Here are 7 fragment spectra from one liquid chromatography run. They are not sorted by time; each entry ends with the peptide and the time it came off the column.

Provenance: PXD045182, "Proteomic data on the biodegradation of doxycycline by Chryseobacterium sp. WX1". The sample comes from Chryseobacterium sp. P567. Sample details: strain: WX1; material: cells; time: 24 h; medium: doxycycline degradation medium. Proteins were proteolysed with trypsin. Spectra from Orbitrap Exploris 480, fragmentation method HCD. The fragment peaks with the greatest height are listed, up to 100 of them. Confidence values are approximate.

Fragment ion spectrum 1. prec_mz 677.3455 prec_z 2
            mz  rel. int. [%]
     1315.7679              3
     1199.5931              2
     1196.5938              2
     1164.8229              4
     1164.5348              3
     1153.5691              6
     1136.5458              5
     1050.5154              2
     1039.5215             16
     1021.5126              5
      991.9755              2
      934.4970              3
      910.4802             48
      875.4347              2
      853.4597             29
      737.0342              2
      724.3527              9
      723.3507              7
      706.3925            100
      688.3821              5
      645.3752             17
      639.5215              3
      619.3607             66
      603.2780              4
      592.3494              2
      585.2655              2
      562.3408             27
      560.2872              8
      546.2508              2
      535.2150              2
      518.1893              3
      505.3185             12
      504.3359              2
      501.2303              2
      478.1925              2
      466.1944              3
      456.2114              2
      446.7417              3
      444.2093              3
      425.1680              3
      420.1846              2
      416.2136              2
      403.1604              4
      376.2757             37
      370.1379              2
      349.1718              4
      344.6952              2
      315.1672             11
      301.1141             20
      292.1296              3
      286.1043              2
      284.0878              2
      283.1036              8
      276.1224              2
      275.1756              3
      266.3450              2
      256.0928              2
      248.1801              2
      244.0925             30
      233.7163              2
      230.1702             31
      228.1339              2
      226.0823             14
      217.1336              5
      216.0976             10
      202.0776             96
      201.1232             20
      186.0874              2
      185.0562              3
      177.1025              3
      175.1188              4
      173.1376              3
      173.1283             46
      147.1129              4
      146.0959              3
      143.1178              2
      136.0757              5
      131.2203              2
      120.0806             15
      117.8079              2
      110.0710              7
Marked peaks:
- 120.0806: imm. F
- 173.1283: a(2)
- 201.1232: b(2)
- 216.0976: int. NE-28
- 226.0823: int. NE-18
- 228.1339: int. LN
- 230.1702: intact tag
- 244.0925: int. NE
- 283.1036: int. NEG-18
- 292.1296: int. GFS
- 301.1141: int. NEG
- 315.1672: b(3)
- 344.6952: y(5)-18(2+)
- 376.2757: y(1)
- 416.2136: a(4)
- 444.2093: b(4)
- 446.7417: y(7)-18(2+)
- 501.2303: b(5)
- 505.3185: y(2)
- 562.3408: y(3)
- 619.3607: y(4)
- 688.3821: y(5)-18
- 706.3925: y(5)
- 853.4597: y(6)
- 910.4802: y(7)
- 1021.5126: y(8)-18
- 1039.5215: y(8)
- 1136.5458: y(9)-17
- 1153.5691: y(9)
First choice: SLNEGFSGGEK[TMT6plex]
Probability correct: 99%
Elution time: 18.7 minutes

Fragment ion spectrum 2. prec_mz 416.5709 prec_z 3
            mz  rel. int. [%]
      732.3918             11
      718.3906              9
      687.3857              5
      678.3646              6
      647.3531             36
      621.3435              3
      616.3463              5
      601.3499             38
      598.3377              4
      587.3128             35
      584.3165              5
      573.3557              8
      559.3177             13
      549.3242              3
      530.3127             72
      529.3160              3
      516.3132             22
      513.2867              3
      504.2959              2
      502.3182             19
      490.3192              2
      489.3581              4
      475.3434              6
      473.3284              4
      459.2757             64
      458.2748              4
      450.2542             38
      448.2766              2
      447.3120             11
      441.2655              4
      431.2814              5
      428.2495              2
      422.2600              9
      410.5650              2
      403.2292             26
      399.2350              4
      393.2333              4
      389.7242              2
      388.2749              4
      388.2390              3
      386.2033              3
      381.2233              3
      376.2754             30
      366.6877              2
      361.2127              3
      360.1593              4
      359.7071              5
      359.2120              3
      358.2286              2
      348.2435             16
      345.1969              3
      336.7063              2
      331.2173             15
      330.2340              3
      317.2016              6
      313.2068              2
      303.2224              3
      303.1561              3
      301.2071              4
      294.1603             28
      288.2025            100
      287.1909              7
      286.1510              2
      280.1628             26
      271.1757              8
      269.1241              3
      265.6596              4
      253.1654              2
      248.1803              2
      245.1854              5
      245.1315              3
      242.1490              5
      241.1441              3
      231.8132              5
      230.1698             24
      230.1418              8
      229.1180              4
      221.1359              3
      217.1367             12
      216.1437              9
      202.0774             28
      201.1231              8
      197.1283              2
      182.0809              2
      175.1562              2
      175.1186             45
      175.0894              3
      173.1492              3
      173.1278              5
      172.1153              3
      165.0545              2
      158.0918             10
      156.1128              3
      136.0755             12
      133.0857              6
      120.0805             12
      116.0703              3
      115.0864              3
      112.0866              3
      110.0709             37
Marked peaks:
- 112.0866: imm. R-17
- 158.0918: y(1)-17
- 175.1186: y(1)
- 201.1231: int. ID-28
- 217.1367: int. MI-28
- 229.1180: int. ID
- 230.1698: intact tag
- 245.1315: int. MI
- 271.1757: y(2)-17
- 288.2025: y(2)
- 303.2224: a(1)
- 331.2173: b(1)
- 360.1593: int. MID
- 386.2033: y(3)-17
- 403.2292: y(3)
- 410.5650: parent-18(3+)
- 431.2814: a(2)
- 441.2655: b(2)-18
- 459.2757: b(2)
- 502.3182: a(3)
- 513.2867: b(3)-17
- 516.3132: y(4)
- 530.3127: b(3)
- 573.3557: a(4)
- 601.3499: b(4)
- 647.3531: y(5)
- 718.3906: y(6)
- 732.3918: b(5)
First choice: [TMT6plex]-TQAAMIDLR
Probability correct: 99%
Elution time: 27.6 minutes

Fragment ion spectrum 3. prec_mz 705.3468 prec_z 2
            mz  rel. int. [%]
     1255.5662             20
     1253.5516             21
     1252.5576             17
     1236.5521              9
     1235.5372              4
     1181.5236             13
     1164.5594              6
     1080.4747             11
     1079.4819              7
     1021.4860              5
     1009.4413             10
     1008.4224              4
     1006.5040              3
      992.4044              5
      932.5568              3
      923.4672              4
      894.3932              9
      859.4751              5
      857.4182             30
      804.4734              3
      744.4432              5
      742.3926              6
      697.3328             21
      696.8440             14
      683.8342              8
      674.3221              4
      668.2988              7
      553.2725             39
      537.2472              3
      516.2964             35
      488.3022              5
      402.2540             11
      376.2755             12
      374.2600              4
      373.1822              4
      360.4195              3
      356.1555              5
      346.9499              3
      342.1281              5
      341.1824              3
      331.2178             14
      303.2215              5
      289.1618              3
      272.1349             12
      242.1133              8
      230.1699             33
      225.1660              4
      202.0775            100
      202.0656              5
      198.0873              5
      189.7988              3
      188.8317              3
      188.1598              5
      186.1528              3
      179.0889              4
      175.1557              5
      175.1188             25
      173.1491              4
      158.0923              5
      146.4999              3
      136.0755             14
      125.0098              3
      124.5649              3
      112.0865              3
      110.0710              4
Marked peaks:
- 112.0865: imm. R-17
- 136.0755: imm. Y
- 158.0923: y(1)-17
- 175.1188: y(1)
- 230.1699: intact tag
- 272.1349: y(2)-17
- 289.1618: y(2)
- 303.2215: a(1)
- 331.2178: b(1)
- 342.1281: int. PED
- 373.1822: y(3)-17
- 374.2600: a(2)
- 402.2540: b(2)
- 488.3022: a(3)
- 516.2964: b(3)
- 553.2725: y(4)
- 668.2988: y(5)
- 742.3926: b(5)
- 857.4182: b(6)
- 894.3932: y(7)
- 1079.4819: y(9)
First choice: [TMT6plex]-TANPEDYTNR
Probability correct: 99%
Elution time: 15.8 minutes

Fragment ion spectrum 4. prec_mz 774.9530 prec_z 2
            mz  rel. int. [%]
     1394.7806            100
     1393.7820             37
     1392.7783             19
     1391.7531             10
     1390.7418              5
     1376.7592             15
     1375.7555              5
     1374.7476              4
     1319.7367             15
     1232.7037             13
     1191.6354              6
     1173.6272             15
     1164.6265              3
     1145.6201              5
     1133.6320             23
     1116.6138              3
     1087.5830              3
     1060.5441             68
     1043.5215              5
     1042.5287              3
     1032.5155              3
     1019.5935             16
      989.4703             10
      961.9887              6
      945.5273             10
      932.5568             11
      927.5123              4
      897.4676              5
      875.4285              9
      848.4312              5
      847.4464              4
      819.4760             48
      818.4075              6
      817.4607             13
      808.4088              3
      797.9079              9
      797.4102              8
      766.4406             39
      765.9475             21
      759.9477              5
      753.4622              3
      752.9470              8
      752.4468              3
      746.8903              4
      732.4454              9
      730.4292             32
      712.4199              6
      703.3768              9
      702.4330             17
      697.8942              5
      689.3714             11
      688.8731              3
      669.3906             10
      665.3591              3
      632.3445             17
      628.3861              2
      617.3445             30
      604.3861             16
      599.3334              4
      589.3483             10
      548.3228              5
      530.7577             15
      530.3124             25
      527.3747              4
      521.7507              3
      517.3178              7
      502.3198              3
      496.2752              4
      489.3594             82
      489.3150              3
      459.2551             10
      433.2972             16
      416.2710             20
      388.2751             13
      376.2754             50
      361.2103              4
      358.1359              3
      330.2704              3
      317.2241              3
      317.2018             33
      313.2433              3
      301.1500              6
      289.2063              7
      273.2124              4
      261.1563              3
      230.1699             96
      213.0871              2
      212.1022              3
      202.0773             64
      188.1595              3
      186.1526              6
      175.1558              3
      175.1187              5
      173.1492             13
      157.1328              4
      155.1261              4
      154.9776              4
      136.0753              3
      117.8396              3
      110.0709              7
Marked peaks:
- 230.1699: intact tag
- 289.2063: a(1)
- 301.1500: int. VNS
- 317.2018: b(1)
- 376.2754: y(1)
- 388.2751: a(2)
- 416.2710: b(2)
- 489.3594: y(2)
- 502.3198: a(3)
- 530.3124: b(3)
- 589.3483: a(4)
- 599.3334: b(4)-18
- 604.3861: y(3)
- 617.3445: b(4)
- 702.4330: a(5)
- 712.4199: b(5)-18
- 730.4292: b(5)
- 732.4454: y(4)
- 765.9475: parent-18(2+)
- 766.4406: parent-17(2+)
- 817.4607: b(6)
- 819.4760: y(5)
- 927.5123: b(7)-18
- 932.5568: y(6)
- 945.5273: b(7)
- 1019.5935: y(7)
- 1042.5287: b(8)-18
- 1043.5215: b(8)-17
- 1060.5441: b(8)
- 1116.6138: y(8)-17
- 1133.6320: y(8)
- 1173.6272: b(9)
- 1232.7037: y(9)
First choice: [TMT6plex]-SVNSISQDLK[TMT6plex]
Probability correct: 99%
Elution time: 28.8 minutes

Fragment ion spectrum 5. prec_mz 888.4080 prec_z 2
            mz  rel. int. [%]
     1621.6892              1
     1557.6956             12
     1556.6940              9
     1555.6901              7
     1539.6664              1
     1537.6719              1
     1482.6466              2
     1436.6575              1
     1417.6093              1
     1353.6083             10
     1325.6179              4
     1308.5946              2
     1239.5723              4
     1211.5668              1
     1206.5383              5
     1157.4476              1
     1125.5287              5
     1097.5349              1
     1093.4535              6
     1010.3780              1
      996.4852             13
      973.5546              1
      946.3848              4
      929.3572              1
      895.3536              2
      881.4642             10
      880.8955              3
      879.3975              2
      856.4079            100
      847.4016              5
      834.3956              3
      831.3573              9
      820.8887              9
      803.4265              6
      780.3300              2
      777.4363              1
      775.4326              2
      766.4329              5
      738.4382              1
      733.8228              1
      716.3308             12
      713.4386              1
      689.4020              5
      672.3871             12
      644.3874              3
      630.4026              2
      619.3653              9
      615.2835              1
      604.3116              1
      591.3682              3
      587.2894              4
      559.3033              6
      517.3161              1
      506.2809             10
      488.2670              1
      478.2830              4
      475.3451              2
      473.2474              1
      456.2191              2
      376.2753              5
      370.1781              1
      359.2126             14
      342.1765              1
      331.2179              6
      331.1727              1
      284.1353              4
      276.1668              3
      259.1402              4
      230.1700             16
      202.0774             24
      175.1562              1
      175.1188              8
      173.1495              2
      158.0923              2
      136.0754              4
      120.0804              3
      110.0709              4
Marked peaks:
- 120.0804: imm. F
- 158.0923: y(1)-17
- 175.1188: y(1)
- 230.1700: intact tag
- 259.1402: y(2)-17
- 276.1668: y(2)
- 331.2179: a(1)
- 359.2126: b(1)
- 473.2474: y(4)-64
- 478.2830: a(2)
- 488.2670: b(2)-18
- 506.2809: b(2)
- 587.2894: y(5)-64
- 591.3682: a(3)
- 619.3653: b(3)
- 716.3308: y(6)-64
- 738.4382: a(4)
- 766.4329: b(4)
- 780.3300: y(6)
- 831.3573: y(7)-64
- 856.4079: parent-64(2+)
- 879.3975: parent-18(2+)
- 881.4642: b(5)
- 895.3536: y(7)
- 946.3848: y(8)-64
- 996.4852: b(6)
- 1010.3780: y(8)
- 1093.4535: y(9)-64
- 1097.5349: a(7)
- 1125.5287: b(7)
- 1157.4476: y(9)
- 1206.5383: y(10)-64
- 1239.5723: b(8)
- 1325.6179: a(9)
- 1353.6083: b(9)
- 1417.6093: y(11)
- 1436.6575: b(10)-64
- 1482.6466: b(10)-18
First choice: [TMT6plex]-EFLFDDENNM[Oxidation]TR
Probability correct: 99%
Elution time: 32.5 minutes

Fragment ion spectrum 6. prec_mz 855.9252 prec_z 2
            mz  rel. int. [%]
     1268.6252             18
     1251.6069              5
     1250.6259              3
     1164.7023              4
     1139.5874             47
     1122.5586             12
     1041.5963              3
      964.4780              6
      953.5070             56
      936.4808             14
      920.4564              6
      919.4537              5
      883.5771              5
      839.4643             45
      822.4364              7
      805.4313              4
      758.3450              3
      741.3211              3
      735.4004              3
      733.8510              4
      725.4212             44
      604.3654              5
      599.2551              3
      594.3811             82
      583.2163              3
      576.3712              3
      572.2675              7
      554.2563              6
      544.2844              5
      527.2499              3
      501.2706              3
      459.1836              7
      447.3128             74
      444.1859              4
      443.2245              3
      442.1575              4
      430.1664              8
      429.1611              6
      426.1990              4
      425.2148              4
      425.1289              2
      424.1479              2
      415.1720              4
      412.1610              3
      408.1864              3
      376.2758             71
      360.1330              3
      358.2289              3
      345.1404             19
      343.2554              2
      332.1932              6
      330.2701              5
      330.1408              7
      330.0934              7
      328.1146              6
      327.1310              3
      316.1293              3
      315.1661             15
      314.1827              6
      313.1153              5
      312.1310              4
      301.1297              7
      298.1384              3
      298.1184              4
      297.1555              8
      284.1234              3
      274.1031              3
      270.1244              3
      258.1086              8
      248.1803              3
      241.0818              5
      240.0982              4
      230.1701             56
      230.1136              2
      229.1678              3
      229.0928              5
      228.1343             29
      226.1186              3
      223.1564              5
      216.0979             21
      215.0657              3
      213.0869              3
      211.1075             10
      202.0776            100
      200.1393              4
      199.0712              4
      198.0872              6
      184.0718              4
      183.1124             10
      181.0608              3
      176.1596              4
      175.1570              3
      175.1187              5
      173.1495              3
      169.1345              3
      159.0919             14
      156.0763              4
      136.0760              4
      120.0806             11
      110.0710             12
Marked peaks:
- 120.0806: imm. F
- 159.0919: imm. W
- 198.0872: int. SQ-18
- 200.1393: a(2)
- 211.1075: b(2)-17
- 216.0979: int. SQ
- 228.1343: b(2)
- 229.0928: int. NN
- 230.1136: int. QE-28
- 230.1701: intact tag
- 240.0982: int. QE-18
- 258.1086: int. QE
- 297.1555: b(3)-18
- 298.1184: int. EW-18
- 298.1384: b(3)-17
- 301.1297: int. WN
- 312.1310: int. NSQ-18
- 315.1661: b(3)
- 316.1293: int. EW
- 327.1310: int. SQE-18
- 330.1408: int. NSQ
- 345.1404: int. SQE
- 360.1330: int. NNM
- 376.2758: y(1)
- 415.1720: int. WNN
- 425.2148: b(4)-18
- 426.1990: b(4)-17
- 443.2245: b(4)
- 444.1859: int. QEW
- 447.3128: y(2)
- 459.1836: int. NSQE
- 554.2563: b(5)-18
- 572.2675: b(5)
- 576.3712: y(3)-18
- 594.3811: y(3)
- 725.4212: y(4)
- 733.8510: y(10)-17(2+)
- 741.3211: b(6)-17
- 758.3450: b(6)
- 822.4364: y(5)-17
- 839.4643: y(5)
- 936.4808: y(6)-17
- 953.5070: y(6)
- 1122.5586: y(7)-17
- 1139.5874: y(7)
- 1250.6259: y(8)-18
- 1251.6069: y(8)-17
- 1268.6252: y(8)
First choice: LNSQEWNNMFAK[TMT6plex]
Probability correct: 99%
Elution time: 34.0 minutes

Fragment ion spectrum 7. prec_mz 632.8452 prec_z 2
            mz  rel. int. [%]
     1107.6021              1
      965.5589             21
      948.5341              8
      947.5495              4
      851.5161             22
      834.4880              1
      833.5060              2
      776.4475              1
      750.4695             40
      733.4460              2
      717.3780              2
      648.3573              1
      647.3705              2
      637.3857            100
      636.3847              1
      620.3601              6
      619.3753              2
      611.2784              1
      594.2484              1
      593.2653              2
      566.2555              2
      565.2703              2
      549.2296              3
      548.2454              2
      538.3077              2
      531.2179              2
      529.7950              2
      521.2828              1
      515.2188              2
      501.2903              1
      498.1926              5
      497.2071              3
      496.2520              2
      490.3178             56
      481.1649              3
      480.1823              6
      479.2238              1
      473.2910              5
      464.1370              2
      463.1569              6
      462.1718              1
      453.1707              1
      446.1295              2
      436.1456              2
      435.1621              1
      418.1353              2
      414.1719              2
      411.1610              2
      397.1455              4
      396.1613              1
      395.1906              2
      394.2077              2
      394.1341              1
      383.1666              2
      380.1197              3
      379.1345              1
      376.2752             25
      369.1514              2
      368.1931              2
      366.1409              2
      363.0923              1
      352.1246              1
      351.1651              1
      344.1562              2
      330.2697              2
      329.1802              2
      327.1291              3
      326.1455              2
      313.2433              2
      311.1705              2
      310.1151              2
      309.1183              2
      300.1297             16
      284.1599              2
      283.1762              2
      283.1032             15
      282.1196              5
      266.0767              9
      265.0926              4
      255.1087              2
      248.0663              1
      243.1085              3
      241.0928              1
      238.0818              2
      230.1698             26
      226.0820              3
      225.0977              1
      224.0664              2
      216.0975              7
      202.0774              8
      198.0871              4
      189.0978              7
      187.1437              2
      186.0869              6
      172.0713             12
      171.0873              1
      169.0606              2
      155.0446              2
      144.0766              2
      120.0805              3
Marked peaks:
- 120.0805: imm. F
- 144.0766: a(2)
- 155.0446: b(2)-17
- 172.0713: b(2)
- 186.0869: int. GQ
- 198.0871: int. NT-18
- 216.0975: int. NT
- 230.1698: intact tag
- 243.1085: int. QN
- 282.1196: b(3)-18
- 283.1032: b(3)-17
- 300.1297: b(3)
- 311.1705: int. NTL-18
- 326.1455: int. QNT-18
- 329.1802: int. NTL
- 344.1562: int. QNT
- 376.2752: y(1)
- 396.1613: b(4)-18
- 397.1455: b(4)-17
- 414.1719: b(4)
- 473.2910: y(2)-17
- 490.3178: y(2)
- 497.2071: b(5)-18
- 498.1926: b(5)-17
- 515.2188: b(5)
- 538.3077: y(7)-18(2+)
- 611.2784: b(6)-17
- 619.3753: y(3)-18
- 620.3601: y(3)-17
- 637.3857: y(3)
- 733.4460: y(4)-17
- 750.4695: y(4)
- 833.5060: y(5)-18
- 834.4880: y(5)-17
- 851.5161: y(5)
- 947.5495: y(6)-18
- 948.5341: y(6)-17
- 965.5589: y(6)
First choice: NGQNTLFNK[TMT6plex]
Probability correct: 99%
Elution time: 23.0 minutes